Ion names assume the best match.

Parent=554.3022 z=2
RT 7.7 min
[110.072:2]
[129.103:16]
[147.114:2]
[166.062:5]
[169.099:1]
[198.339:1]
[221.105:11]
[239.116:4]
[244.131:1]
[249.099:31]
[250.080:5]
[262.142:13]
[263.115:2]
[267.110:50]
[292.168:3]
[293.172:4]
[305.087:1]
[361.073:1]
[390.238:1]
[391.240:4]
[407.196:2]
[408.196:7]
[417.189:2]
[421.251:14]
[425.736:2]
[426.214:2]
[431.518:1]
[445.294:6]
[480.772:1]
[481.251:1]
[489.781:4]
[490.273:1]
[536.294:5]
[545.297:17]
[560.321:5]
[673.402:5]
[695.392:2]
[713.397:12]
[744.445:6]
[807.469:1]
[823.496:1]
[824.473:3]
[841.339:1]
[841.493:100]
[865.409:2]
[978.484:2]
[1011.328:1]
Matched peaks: 147.114 is y1 +K, 445.294 is y4 +AAR, 560.321 is y5 +D, 673.402 is y6 +L, 744.445 is y7 +A, 841.493 is y8 +P, 421.251 is y8++, 489.781 is y9++ +H, 267.110 is b2 +EH, 481.251 is b9++, 129.103 is y1-H2O, 823.496 is y8-H2O, 824.473 is y8-NH3, 480.772 is y9-H2O++, 249.099 is b2-H2O, 417.189 is b4-H2O, 239.116 is a2, 545.297 is prec-H2O++, 169.099 is internal-PA, 110.072 is H immonium
Possible sequences: {"EHPALDAARK": "99%"}
PTMs: none | Chemical formula: C47H78N16O15 | Theoretical neutral mass: 1106.5833 Da | Precursor mass error: +5.9 ppm | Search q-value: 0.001 | Observed mass: 1106.590 Da | Peptide ends: one end was not made by the enzyme | Residues whose order the peaks leave open: A7-R9

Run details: This one is from Desulfofundulus sp. TPOSR. Conditions of this sample: strain: TPOSR (DSM 110707); genome: GCF_011393055.1; material: cells; treatment: methanol (20 mM) as electron donor; time: mid-exponential phase. Proteolysis: trypsin. Fragmentation was carried out by HCD, with Orbitrap Exploris 480 as the instrument.